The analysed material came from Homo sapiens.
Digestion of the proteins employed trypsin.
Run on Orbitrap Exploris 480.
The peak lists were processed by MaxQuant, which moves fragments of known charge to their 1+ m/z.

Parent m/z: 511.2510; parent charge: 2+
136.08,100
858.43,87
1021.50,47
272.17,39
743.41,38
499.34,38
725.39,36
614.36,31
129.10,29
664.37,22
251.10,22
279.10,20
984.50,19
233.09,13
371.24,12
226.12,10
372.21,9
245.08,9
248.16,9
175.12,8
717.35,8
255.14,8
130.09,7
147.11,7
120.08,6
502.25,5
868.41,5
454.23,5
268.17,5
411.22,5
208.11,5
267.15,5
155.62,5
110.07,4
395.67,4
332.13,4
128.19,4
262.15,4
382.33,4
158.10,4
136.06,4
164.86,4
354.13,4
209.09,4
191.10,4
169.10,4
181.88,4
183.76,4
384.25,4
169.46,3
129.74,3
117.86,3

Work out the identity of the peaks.
175.12 [y1 +R]; 272.17 [y2 +P]; 371.24 [y3 +V]; 499.34 [y4 +K]; 614.36 [y5 +D]; 743.41 [y6 +E]; 372.21 [y6^2+]; 858.43 [y7 +D]; 279.10 [b2 +YD]; 255.14 [y2-17]; 725.39 [y6-18]; 251.10 [a2]; 1021.50 [precursor]; 245.08 [int. DE]; 136.08 [Imm-Y]

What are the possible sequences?
1. YDEDKVPR - confident, 99%

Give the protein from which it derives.
Acetyl-CoA carboxylase 1 (ACACA, Q13085), residues 1275 to 1282.